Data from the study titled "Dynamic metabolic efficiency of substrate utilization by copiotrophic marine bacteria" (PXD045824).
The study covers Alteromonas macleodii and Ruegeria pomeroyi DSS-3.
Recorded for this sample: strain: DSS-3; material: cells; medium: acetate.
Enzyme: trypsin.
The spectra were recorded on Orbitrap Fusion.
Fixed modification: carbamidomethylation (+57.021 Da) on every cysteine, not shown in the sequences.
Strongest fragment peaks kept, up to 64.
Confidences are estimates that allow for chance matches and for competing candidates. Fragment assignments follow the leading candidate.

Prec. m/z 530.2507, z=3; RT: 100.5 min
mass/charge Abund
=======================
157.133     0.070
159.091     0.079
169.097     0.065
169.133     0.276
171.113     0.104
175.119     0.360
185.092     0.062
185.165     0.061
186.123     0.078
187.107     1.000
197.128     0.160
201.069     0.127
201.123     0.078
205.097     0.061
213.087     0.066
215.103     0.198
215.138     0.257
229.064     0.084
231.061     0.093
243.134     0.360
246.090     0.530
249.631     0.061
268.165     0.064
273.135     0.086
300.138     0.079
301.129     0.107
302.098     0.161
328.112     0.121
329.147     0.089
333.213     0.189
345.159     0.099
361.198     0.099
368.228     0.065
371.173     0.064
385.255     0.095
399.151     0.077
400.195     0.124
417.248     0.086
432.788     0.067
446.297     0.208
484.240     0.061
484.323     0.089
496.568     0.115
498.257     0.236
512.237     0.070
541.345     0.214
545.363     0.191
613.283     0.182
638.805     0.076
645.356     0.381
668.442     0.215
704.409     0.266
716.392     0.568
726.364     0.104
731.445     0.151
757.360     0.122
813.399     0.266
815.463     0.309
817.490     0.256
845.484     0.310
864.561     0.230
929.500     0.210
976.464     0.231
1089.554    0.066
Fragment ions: 175.119: y1 | 361.198: y2 | 498.257: y3 | 249.631: y3++ | 726.364: y5 | 813.399: y6 | 1089.554: y8 | 496.568: y12+++ | 613.283: b6 | 976.464: b9 | 171.113: a2 | 159.091: Imm-W
Top hit: TPDDALYSLDHWR (prob. 99%)
Molecular formula: C71H101N19O23 | Calculated mass: 1587.7318 Da | Matched intensity: 17% | Cleavages seen: 9 of 12 | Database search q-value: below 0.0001 | Species: Ruegeria pomeroyi | Observed mass: 1587.730 Da | Residues whose order the peaks leave open: P2-A5
Apparently also in the isolation window: DVNWVLSVK/2 at m/z 530.29, with 215.103: b2 | 329.147: b3 | 333.213: y3 | 446.297: y4 | 545.363: y5 | 731.445: y6 | 845.484: y7